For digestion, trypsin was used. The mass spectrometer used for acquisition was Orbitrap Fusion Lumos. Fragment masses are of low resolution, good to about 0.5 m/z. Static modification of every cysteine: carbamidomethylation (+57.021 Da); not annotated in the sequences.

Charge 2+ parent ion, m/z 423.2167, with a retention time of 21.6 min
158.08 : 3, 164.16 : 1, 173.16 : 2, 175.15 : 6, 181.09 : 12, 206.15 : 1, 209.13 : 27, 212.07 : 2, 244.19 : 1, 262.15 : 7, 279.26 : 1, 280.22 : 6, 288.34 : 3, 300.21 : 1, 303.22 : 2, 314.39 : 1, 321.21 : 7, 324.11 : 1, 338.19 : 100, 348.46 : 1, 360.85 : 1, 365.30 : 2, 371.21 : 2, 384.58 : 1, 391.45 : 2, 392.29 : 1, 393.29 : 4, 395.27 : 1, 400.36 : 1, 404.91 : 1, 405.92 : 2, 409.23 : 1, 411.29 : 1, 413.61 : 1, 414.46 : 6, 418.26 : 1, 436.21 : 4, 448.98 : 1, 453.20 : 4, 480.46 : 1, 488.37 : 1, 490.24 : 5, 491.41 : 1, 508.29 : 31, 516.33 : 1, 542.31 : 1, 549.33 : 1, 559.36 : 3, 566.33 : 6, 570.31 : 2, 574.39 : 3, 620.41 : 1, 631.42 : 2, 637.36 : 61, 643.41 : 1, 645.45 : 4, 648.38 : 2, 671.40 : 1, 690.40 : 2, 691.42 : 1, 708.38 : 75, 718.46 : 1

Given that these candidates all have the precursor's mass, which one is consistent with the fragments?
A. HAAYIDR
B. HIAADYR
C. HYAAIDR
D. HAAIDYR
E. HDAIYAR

D, which is HAAIDYR. Matched b and y ions: 7 for A, 8 for B, 3 for C, 11 for D and 7 for E.

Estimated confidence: 99%
Fragment annotation: y1 +R 175.15, y2 +Y 338.19, y3 +D 453.20, y4 +I 566.33, y5 +A 637.36, y6 +A 708.38, b2 +HA 209.13, b3 +A 280.22, b4 +I 393.29, b5 +D 508.29, y1-NH3 158.08, y2-NH3 321.21, y3-NH3 436.21, y6-H2O 690.40, b3-H2O 262.15, b5-H2O 490.24, a2 181.09, b5-H2O iso1 491.41, y6-H2O iso1 691.42